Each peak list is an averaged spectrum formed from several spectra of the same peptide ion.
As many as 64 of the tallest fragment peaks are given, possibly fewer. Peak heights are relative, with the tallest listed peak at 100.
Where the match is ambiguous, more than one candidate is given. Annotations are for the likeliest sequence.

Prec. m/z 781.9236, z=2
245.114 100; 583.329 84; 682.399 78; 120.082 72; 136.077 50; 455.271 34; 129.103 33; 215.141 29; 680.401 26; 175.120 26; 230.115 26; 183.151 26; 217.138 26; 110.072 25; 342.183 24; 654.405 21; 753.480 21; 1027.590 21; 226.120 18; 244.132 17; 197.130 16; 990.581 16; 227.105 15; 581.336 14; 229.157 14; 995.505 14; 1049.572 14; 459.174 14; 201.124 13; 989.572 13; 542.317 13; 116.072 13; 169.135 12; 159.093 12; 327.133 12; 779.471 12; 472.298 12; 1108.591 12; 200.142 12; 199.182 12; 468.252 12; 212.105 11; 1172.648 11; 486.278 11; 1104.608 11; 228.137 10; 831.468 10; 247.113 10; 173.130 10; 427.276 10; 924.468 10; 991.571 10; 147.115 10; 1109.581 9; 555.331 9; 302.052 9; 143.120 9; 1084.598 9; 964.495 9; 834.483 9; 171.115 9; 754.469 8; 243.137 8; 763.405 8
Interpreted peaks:
| m/z | ion |
|---|---|
| 147.115 | y1 |
| 924.468 | y9 |
| 995.505 | y10 |
| 1108.591 | y11 |
| 455.271 | b4 |
| 129.103 | y1-18 |
| 217.138 | a2 |
| 427.276 | a4 |
| 120.082 | Imm-F |
| 159.093 | Imm-W |
| 1109.581 | y11 13C |
Putative peptide: MIPLLAFAAWSGTGK
Conf.: strong, 90%
Explained intensity: 19%; From protein: Molybdopterin-guanine dinucleotide biosynthesis adapter protein (mobB, P32125); Protein's organism: Escherichia coli; Order not fixed by the main ion series: M1-L4, F7-G14

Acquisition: Species sampled: Escherichia coli. Spectra were acquired by HCD fragmentation.